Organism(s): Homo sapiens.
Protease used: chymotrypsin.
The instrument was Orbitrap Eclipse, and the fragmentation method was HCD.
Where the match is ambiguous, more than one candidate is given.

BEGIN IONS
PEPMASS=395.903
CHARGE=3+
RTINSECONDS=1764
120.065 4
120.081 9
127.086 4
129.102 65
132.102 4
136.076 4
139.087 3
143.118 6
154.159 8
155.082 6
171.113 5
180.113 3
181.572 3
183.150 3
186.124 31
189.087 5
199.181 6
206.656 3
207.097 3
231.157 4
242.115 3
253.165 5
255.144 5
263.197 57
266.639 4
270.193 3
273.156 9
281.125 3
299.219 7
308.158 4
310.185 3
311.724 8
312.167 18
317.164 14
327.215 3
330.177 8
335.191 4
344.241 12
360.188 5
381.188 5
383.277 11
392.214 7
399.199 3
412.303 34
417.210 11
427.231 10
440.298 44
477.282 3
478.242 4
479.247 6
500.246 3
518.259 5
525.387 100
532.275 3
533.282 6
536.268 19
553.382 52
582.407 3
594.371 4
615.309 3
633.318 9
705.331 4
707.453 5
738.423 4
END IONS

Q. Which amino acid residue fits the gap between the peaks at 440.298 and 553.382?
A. Here the gap is 113.084, a match for leucine or isoleucine (L/I) with its residue mass of 113.084.

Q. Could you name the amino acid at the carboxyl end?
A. The residue is threonine (T).

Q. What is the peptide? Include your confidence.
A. ILRGLPGSGKST
Assignment confidence: 98%
Alternatives: nothing close

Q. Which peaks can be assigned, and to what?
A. 120.065 [y1]; 207.097 [y2]; 335.191 [y3]; 392.214 [y4]; 479.247 [y5]; 536.268 [y6]; 633.318 [y7]; 317.164 [y7²⁺]; 383.277 [b3]; 440.298 [b4]; 553.382 [b5]; 707.453 [b7]; 189.087 [y2-H2O]; 518.259 [y6-H2O]; 615.309 [y7-H2O]; 308.158 [y7-H2O²⁺]; 199.181 [a2]; 412.303 [a4]; 525.387 [a5]; 242.115 [internal PGS]; 255.144 [internal SGK-H2O]; 273.156 [internal SGK]; 327.215 [internal LRG]; 330.177 [internal GSGK]; 360.188 [internal SGKS]; 427.231 [internal PGSGK]

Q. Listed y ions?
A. y1, y2, y3, y4, y5, y6 and y7.

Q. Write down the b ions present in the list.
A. b3, b4, b5 and b7.

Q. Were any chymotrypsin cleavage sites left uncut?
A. 1 altogether: after L2.